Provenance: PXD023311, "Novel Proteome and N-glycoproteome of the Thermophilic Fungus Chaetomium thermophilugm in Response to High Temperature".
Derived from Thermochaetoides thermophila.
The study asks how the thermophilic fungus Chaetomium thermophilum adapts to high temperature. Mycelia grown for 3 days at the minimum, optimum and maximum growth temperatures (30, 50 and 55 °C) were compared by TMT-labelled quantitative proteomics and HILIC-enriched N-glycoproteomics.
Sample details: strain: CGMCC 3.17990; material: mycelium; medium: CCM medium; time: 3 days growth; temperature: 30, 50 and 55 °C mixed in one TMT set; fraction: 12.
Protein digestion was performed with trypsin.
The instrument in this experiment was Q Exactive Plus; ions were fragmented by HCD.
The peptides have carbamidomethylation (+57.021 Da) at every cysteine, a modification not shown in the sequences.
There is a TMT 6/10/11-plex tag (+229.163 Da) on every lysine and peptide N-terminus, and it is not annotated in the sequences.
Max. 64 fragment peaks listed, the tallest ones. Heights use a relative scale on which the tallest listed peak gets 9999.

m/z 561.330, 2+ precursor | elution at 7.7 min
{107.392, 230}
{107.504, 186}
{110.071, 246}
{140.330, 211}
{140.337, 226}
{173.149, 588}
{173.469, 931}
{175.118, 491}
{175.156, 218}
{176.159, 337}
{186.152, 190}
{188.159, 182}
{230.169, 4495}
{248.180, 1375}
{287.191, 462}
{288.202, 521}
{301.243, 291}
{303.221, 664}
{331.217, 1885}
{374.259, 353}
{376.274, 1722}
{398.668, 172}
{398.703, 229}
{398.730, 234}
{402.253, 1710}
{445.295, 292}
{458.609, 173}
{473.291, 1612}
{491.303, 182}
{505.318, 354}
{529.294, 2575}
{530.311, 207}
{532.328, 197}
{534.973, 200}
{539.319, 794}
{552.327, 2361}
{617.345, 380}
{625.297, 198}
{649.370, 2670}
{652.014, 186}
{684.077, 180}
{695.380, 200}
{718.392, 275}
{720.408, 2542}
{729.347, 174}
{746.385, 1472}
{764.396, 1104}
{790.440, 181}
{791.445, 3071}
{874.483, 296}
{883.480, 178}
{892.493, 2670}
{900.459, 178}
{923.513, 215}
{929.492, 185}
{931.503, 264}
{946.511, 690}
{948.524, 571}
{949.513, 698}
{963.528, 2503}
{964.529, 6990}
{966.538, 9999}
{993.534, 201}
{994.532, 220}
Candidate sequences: {"TAASGEK": "probable, 95%"}
Mods: only the fixed ones
Molecular formula: C42[13C]8H86N10[15N]2O16
Calculated monoisotopic mass: 1120.6494 Da
Matched intensity: 39%
Protein match: Histone H2B (CTHT_0048210, G0SAY2)
Position in protein: 34-40
Neutral mass: 1120.645 Da
Order taken from the database: S4-G5
Fragment annotation:
{107.392, 230} = ?
{107.504, 186} = ?
{110.071, 246} = ?
{140.330, 211} = ?
{140.337, 226} = ?
{173.149, 588} = ?
{173.469, 931} = ?
{175.118, 491} = ?
{175.156, 218} = ?
{176.159, 337} = ?
{186.152, 190} = ?
{188.159, 182} = ?
{230.169, 4495} = cleaved tag
{248.180, 1375} = ?
{287.191, 462} = ?
{288.202, 521} = ?
{301.243, 291} = ?
{303.221, 664} = a1
{331.217, 1885} = b1
{374.259, 353} = a2
{376.274, 1722} = y1
{398.668, 172} = ?
{398.703, 229} = ?
{398.730, 234} = ?
{402.253, 1710} = b2
{445.295, 292} = a3
{458.609, 173} = ?
{473.291, 1612} = b3
{491.303, 182} = ?
{505.318, 354} = y2
{529.294, 2575} = ?
{530.311, 207} = ?
{532.328, 197} = ?
{534.973, 200} = ?
{539.319, 794} = ?
{552.327, 2361} = prec-H2O^2+
{617.345, 380} = b5
{625.297, 198} = ?
{649.370, 2670} = y4
{652.014, 186} = ?
{684.077, 180} = ?
{695.380, 200} = ?
{718.392, 275} = a6
{720.408, 2542} = y5
{729.347, 174} = ?
{746.385, 1472} = b6
{764.396, 1104} = ?
{790.440, 181} = ?
{791.445, 3071} = y6
{874.483, 296} = ?
{883.480, 178} = ?
{892.493, 2670} = ?
{900.459, 178} = ?
{923.513, 215} = ?
{929.492, 185} = ?
{931.503, 264} = ?
{946.511, 690} = ?
{948.524, 571} = ?
{949.513, 698} = ?
{963.528, 2503} = ?
{964.529, 6990} = ?
{966.538, 9999} = ?
{993.534, 201} = ?
{994.532, 220} = ?